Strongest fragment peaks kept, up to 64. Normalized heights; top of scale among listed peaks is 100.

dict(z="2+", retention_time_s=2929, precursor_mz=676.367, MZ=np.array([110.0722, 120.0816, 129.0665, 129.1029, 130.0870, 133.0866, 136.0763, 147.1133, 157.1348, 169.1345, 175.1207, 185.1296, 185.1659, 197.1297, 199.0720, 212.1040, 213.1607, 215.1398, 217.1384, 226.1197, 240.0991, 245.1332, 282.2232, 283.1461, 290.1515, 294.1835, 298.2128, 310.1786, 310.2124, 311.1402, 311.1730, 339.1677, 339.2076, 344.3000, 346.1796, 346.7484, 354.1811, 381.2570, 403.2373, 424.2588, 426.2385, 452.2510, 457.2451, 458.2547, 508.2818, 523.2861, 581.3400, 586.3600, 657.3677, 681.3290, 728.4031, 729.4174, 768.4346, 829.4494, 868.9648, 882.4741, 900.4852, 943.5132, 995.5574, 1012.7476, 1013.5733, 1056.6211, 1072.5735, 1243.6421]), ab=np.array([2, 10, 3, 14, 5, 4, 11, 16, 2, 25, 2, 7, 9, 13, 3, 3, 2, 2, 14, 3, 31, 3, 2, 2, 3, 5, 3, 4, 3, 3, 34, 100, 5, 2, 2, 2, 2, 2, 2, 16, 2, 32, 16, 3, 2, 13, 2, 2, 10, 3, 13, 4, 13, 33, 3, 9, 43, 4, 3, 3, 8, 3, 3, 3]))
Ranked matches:
#1 (-17.03)-QQVIATATVYFK: 99%
PTMs: cyclisation to pyroglutamate on the N-terminus
Monoisotopic mass: 1350.7184 Da
Cleavages seen: 9 of 11
Measured neutral mass: 1350.719 Da
Order not shown by the fragments: Q1-Q2, T8-V9
What each peak is: b3 at 339.1677 | y8 at 900.4852 | a3 at 311.1730 | y7 at 829.4494 | b4 at 452.2510 | b2 at 240.0991 | a4 at 424.2588 | y3 at 457.2451 | y1 at 147.1133 | y1-18 at 129.1029 | b5 at 523.2861 | y6 at 728.4031 | immonium Y at 136.0763 | y5 at 657.3677 | immonium F at 120.0816 | internal VI-28 at 185.1659 | y8-18 at 882.4741 | y9 at 1013.5733 | internal IA at 185.1296 | y1-17 at 130.0870 | y2 at 294.1835 | y9-18 at 995.5574 | a2 at 212.1040 | internal YF at 311.1402 | internal IA-28 at 157.1348 | internal YF-28 at 283.1461 | internal VI at 213.1607

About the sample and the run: The sample was taken from Homo sapiens. The enzyme used for digestion was trypsin. Fragmentation by HCD.